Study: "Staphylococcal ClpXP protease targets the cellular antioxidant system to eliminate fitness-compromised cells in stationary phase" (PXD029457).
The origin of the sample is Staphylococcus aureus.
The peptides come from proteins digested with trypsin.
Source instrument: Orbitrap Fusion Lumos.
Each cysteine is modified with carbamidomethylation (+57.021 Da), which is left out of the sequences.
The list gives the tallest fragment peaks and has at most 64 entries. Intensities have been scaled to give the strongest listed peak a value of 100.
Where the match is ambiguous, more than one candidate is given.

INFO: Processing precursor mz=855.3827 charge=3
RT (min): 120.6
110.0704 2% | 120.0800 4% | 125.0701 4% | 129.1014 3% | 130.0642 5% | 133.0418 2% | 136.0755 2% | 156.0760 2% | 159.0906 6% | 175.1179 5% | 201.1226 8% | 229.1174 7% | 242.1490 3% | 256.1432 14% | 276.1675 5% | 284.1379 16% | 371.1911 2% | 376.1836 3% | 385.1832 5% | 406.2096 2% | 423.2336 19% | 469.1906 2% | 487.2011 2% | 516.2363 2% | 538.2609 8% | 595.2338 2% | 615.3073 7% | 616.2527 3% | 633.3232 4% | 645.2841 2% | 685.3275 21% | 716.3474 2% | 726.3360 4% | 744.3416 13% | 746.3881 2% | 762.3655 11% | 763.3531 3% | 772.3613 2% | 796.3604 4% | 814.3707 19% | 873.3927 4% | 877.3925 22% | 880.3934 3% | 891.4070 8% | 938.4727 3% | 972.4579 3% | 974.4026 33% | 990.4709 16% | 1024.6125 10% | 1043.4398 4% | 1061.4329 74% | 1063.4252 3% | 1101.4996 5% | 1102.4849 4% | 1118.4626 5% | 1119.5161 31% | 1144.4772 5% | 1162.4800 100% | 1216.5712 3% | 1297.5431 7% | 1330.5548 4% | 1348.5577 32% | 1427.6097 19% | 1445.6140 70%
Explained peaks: y1 (175.1179) | y2 (276.1675) | y3 (423.2336) | y4 (538.2609) | y5 (685.3275) | y6 (814.3707) | y7 (974.4026) | y8 (1061.4329) | y9 (1162.4800) | y10 (1348.5577) | y11 (1445.6140) | b2 (229.1174) | b3 (376.1836) | b5 (633.3232) | b6 (762.3655) | b7 (877.3925) | b8 (990.4709) | b9 (1119.5161) | b10 (1216.5712) | y3-17 (406.2096) | y6-18 (796.3604) | y9-18 (1144.4772) | y10-18 (1330.5548) | y11-18 (1427.6097) | b5-18 (615.3073) | b8-18 (972.4579) | b9-18 (1101.4996) | b9-17 (1102.4849) | a2 (201.1226) | internal PW-28 (256.1432) | internal PW (284.1379) | internal PWT (385.1832) | internal EEDL (487.2011) | immonium F (120.0800) | immonium C(cam) (133.0418) | immonium W (159.0906)
Proposed peptide: DLFKEEDLEPWTSCEFDFTR
P(correct): 99%
Next best: none
PTMs: only the fixed ones
Formula: C115H162N26O39S
Mass error: +1.9 ppm
Intensity explained: 85%
Backbone bonds with an ion: 17 of 19
Precursor neutral mass: 2563.126 Da
Residues the ladder does not order: D1-L2, K4-E5